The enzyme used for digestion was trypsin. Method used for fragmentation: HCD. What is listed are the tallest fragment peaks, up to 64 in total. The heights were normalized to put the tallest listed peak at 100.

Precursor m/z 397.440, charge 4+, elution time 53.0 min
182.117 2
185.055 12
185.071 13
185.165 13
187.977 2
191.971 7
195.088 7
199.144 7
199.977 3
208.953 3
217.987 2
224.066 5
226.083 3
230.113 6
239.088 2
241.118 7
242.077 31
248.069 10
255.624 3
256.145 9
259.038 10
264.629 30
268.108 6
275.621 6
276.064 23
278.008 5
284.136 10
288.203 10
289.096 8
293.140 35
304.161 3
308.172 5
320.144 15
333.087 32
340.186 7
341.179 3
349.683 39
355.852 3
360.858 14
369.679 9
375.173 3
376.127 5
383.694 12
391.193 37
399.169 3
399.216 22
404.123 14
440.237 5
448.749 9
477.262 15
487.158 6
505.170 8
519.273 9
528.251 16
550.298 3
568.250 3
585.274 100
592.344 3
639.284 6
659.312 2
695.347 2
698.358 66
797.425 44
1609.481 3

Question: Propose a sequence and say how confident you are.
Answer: DC[Carbamidomethyl]GATWVVLGHSER
Reliability: 99%

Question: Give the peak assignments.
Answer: 195.09 [int GH] | 199.14 [int VV] | 230.11 [int GAT] | 248.07 [a2+] | 255.62 [y4-H2O++] | 264.63 [y4++] | 276.06 [b2+] | 284.14 [y5-H2O++] | 289.10 [int C[Carbamidomethyl]GA] | 293.14 [y5++] | 304.16 [y2+] | 308.17 [int LGH] | 333.09 [b3+] | 349.68 [y6++] | 376.13 [a4+] | 391.19 [y3+] | 399.22 [y7++] | 404.12 [b4+] | 440.24 [y8-NH3++] | 448.75 [y8++] | 487.16 [b5-H2O+] | 505.17 [b5+] | 528.25 [y4+] | 568.25 [y5-NH3+] | 585.27 [y5+] | 698.36 [y6+] | 797.43 [y7+]

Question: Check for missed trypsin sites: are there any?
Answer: None were missed.

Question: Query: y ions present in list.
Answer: y2, y3, y4, y5, y6, y7 and y8.

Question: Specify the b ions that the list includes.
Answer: b2, b3, b4 and b5.